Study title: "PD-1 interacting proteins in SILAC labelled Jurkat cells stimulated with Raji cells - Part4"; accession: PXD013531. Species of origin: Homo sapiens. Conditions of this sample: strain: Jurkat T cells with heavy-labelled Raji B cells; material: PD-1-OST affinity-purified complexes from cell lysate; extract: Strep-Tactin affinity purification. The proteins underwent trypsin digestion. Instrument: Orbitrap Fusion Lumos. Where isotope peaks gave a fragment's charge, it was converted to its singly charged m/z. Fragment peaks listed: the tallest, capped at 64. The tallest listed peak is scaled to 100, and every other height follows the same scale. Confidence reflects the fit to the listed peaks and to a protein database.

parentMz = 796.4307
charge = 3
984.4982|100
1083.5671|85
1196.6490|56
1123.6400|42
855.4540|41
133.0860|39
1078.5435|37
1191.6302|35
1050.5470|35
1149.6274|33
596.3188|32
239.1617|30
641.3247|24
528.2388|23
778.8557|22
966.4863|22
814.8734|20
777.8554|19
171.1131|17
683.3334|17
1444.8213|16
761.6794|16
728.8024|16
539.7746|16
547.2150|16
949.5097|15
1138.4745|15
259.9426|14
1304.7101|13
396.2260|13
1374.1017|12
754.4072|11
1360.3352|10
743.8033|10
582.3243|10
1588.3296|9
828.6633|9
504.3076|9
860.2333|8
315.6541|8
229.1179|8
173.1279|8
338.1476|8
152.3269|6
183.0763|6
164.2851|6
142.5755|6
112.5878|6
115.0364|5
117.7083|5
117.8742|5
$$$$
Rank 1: VAESC[Carbamidomethyl]K[Label:13C(6)15N(2)]PGAGLLLVETLLDEEK[Label:13C(6)15N(2)] - 0.99
Mods: carbamidomethylation on C5, a heavy SILAC label on K6 and a heavy SILAC label on K22 | Molecular formula: C91[13C]12H175N21[15N]4O36S | Calculated monoisotopic mass: 2386.2636 Da | Precursor mass error: +2.8 ppm | Intensity explained: 58% | From protein: Probable bifunctional dTTP/UTP pyrophosphatase/methyltransferase protein (ASMTL, O95671) | Protein positions: 542-563 | Order not fixed by the main ion series: V1-A2, E3-C5, P7-L11, D19-K22
Assigned peaks: b2 at 171.1131, int(VE) at 229.1179, int(PGAGL) at 396.2260, y4 at 528.2388, b11 2+ at 539.7746, b5 at 547.2150, b12 2+ at 596.3188, y5 at 641.3247, b6 at 683.3334, y6 at 754.4072, y7 at 855.4540, y8-H2O at 966.4863, y8 at 984.4982, a11 at 1050.5470, b11 at 1078.5435, y9 at 1083.5671, b12 at 1191.6302, y10 at 1196.6490, b13 at 1304.7101